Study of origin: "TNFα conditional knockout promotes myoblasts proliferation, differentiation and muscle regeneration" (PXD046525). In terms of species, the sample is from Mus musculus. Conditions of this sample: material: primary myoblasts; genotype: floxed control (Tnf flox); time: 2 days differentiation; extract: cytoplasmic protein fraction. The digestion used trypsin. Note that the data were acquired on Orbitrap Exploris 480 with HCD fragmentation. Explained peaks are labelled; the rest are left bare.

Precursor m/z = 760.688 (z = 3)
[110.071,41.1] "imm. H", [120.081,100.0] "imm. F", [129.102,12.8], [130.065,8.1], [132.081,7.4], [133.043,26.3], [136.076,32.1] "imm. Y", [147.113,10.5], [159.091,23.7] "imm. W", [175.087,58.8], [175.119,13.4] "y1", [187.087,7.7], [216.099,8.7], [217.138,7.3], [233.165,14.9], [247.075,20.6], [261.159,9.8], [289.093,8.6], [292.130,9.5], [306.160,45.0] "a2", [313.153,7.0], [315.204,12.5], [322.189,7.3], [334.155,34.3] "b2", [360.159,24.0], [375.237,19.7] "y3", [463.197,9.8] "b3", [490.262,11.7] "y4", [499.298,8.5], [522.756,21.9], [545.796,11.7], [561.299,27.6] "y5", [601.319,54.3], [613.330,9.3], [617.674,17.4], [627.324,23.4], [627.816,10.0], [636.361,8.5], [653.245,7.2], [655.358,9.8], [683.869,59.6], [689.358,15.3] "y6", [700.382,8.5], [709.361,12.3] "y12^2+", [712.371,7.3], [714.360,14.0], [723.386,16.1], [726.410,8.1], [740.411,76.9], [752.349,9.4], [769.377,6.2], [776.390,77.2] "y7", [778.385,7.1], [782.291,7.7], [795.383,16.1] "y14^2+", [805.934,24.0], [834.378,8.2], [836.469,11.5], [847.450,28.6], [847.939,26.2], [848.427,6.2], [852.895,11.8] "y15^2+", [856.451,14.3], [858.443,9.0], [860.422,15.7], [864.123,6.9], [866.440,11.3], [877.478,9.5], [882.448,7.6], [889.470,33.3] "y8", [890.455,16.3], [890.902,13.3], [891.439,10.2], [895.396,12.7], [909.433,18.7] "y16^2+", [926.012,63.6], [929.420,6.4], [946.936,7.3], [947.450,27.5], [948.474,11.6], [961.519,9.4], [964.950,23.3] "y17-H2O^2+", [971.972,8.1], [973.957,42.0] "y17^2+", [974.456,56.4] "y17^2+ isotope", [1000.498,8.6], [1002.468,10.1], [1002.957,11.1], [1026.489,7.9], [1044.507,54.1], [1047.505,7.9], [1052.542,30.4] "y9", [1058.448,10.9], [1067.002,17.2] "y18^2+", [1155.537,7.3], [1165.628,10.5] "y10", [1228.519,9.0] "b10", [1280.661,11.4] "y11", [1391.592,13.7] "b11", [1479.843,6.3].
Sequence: FWELDGDHDLYISQADLSR
Probability correct: 90%
Monoisotopic mass: 2279.0495 Da
Intensity explained: 40%
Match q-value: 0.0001
From protein: 3222402P14Rik protein (Ppp2r3a, B2RXC8)
Residues whose order the peaks leave open: G6-D7, L17-S18
Looks chimeric with: YQIHLGLQHYLIMTC[+57.0215]QPSC[+57.0215]VPLDEK (4+, m/z 761.63): 147.113 y1, 292.130 b2, 601.319 y5, 655.358 b5, 860.422 y7, 947.450 y8, 1044.507 y9